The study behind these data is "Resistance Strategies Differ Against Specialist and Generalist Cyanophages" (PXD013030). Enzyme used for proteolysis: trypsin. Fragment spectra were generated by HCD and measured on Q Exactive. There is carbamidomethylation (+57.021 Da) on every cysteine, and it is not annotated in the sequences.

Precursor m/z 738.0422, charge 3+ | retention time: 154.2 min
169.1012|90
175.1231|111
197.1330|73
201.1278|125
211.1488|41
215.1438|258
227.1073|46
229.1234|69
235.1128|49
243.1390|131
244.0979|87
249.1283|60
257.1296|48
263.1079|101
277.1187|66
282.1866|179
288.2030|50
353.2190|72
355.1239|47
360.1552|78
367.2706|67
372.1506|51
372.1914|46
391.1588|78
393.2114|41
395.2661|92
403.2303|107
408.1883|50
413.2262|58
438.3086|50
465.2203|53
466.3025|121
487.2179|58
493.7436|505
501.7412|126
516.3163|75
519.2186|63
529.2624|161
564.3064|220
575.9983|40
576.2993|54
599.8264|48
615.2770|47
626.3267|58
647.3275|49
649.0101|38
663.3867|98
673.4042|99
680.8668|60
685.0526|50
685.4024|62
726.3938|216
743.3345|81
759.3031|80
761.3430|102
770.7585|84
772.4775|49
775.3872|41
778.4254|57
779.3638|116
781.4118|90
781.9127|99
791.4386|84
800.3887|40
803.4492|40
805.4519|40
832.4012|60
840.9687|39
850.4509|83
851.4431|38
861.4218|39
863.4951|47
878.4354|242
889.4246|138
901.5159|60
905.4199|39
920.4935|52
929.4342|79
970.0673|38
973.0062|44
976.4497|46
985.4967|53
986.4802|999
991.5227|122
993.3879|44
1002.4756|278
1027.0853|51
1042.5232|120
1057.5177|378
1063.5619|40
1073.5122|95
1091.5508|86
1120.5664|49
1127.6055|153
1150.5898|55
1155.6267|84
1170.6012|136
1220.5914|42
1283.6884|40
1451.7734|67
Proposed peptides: none found
Precursor neutral mass: 2211.105 Da